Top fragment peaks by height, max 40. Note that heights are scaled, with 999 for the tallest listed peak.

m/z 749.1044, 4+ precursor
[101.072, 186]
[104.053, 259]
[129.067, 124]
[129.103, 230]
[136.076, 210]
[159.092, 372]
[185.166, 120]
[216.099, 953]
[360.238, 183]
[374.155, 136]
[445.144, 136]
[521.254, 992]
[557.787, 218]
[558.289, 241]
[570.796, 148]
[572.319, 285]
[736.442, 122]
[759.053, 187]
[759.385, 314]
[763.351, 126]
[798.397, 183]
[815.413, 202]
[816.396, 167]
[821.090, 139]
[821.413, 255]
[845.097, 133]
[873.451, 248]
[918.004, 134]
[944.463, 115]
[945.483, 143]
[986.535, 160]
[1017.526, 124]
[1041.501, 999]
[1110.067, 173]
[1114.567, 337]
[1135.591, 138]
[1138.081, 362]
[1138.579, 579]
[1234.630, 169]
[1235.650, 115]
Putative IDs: {"TNMDAWGGSALTDKYLEVPENEPDKGR": "90%"}
PTMs: none
Backbone bonds with an ion: 11 of 26
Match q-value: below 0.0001
Source protein: 7-cyano-7-deazaguanine synthase (queC, A0A8S0XY03)
Precursor neutral mass: 2992.388 Da
Residues whose order the peaks leave open: T1-N2, M3-A5, G7-L11, T12-E17, N21-E22, K25-R27
Identified fragments:
[101.072, 186] ?
[104.053, 259] M immonium
[129.067, 124] ?
[129.103, 230] ?
[136.076, 210] Y immonium
[159.092, 372] y4^3
[185.166, 120] ?
[216.099, 953] b2
[360.238, 183] y3
[374.155, 136] ?
[445.144, 136] b4-NH3
[521.254, 992] y9^2
[557.787, 218] ?
[558.289, 241] ?
[570.796, 148] y10^2
[572.319, 285] y5
[736.442, 122] ?
[759.053, 187] y21^3
[759.385, 314] y21^3 M+1
[763.351, 126] ?
[798.397, 183] y7-NH3
[815.413, 202] y7
[816.396, 167] ?
[821.090, 139] y22^3
[821.413, 255] ?
[845.097, 133] ?
[873.451, 248] ?
[918.004, 134] ?
[944.463, 115] y8
[945.483, 143] y16^2
[986.535, 160] ?
[1017.526, 124] ?
[1041.501, 999] y9
[1110.067, 173] ?
[1114.567, 337] ?
[1135.591, 138] ?
[1138.081, 362] y21^2
[1138.579, 579] y21^2 M+1
[1234.630, 169] ?
[1235.650, 115] ?

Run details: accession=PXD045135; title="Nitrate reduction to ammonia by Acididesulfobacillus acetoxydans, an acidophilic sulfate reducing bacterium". Biological source: Acididesulfobacillus acetoxydans. Recorded for this sample: strain: DSM 29876; material: cells; medium: anoxic basal medium with glycerol and yeast extract; time: mid-exponential phase; treatment: nitrate as electron acceptor (20 mM nitrate). Protein cleavage by trypsin. Peptides were fragmented with HCD and the spectra were recorded on Orbitrap Exploris 480.